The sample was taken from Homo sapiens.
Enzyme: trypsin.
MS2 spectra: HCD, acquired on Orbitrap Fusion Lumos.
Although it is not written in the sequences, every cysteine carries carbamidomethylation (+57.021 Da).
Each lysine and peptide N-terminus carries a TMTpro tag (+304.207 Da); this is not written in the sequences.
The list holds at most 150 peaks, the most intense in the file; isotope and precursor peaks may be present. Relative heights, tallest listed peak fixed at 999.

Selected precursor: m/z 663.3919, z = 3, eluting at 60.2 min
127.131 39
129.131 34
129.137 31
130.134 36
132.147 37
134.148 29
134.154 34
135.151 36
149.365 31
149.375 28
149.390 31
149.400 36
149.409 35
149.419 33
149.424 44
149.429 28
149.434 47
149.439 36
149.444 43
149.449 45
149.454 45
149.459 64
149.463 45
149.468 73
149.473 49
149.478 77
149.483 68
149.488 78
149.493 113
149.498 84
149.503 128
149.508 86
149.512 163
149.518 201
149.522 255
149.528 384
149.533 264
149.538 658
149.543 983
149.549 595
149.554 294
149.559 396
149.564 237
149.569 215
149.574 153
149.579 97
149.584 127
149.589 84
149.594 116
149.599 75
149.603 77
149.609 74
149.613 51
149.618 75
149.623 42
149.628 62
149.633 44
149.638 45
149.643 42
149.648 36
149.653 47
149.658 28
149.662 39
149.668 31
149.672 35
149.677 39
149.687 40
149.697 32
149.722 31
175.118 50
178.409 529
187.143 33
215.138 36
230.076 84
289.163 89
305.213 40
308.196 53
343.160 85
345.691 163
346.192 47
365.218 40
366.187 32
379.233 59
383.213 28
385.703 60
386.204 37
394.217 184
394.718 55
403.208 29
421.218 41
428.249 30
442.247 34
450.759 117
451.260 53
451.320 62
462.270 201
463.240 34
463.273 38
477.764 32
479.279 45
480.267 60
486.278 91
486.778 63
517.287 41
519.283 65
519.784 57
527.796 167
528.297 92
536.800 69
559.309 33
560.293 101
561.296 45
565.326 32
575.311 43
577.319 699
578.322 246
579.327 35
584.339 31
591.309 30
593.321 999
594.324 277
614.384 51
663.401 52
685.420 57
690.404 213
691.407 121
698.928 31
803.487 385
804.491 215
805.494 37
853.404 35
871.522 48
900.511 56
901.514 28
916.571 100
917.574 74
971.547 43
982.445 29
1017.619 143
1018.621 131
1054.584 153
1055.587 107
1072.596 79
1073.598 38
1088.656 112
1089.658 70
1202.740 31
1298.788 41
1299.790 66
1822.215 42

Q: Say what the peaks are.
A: 175.118 is y(1) +R; 383.213 is y(3) +HA; 480.267 is y(4) +P; 577.319 is y(5) +P; 289.163 is y(5) 2+; 690.404 is y(6) +I; 803.487 is y(7) +L; 916.571 is y(8) +I; 1017.619 is y(9) +T; 1088.656 is y(10) +A; 479.279 is b(2) +SS; 593.321 is b(3) +N; 900.511 is b(6) +PPL; 971.547 is b(7) +A; 1072.596 is b(8) +T; 366.187 is y(3)-NH3; 463.240 is y(4)-NH3; 560.293 is y(5)-NH3; 575.311 is b(3)-H2O; 1054.584 is b(8)-H2O; 565.326 is a(3); 308.196 is internal PPL; 379.233 is internal PPLA; 403.208 is internal PPHA; 305.213 is cleaved tag; 127.131 is reporter; 129.131 is reporter; 129.137 is reporter; 130.134 is reporter; 132.147 is reporter; 134.148 is reporter; 134.154 is reporter; 135.151 is reporter; 561.296 is y(5)-NH3 isotope; 578.322 is y(5) isotope; 579.327 is y(5) 2nd isotope; 594.324 is b(3) isotope; 691.407 is y(6) isotope; 804.491 is y(7) isotope; 805.494 is y(7) 2nd isotope; 901.514 is b(6) isotope; 917.574 is y(8) isotope; 1018.621 is y(9) isotope; 1055.587 is b(8)-H2O isotope; 1073.598 is b(8) isotope; 1089.658 is y(10) isotope

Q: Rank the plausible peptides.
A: SSNPPLATILIPPHAR (prob. 0.99)

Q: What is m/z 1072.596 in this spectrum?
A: m/z 1072.596 is assigned as b(8), that is, the first 8 residues (SSNPPLAT), charge 1+.

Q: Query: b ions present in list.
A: b2, b3, b6, b7 and b8.

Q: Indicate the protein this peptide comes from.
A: Glycogen synthase kinase-3 beta (GSK3B, P49841), residues 368 to 383.

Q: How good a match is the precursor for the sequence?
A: We calculate m/z 663.3919, so the error is 0.0 ppm.